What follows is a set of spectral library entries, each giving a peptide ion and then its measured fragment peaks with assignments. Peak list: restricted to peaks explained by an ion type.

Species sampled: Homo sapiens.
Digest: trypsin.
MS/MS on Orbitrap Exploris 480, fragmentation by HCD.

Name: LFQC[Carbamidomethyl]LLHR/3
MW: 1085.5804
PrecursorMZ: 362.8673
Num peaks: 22
120.081 999 immonium F
133.044 25 immonium C(cam)
175.120 342 y(1)
233.166 221 a(2)
246.127 50 internal C[Carbamidomethyl]L-CO
251.152 24 internal LH
269.678 28 y(4)(2+)
274.124 28 internal C[Carbamidomethyl]L
276.136 130 internal FQ
289.100 43 internal QC[Carbamidomethyl]
294.167 32 y(2)-H2O
295.152 75 y(2)-NH3
312.180 358 y(2)
349.694 62 y(5)(2+)
405.214 312 y(6)-NH3(2+)
425.263 315 y(3)
487.258 54 y(7)(2+)
538.349 312 y(4)
681.347 61 y(5)-NH3
698.379 560 y(5)
809.412 91 y(6)-NH3
826.443 85 y(6)
ID confidence: very strong, 99%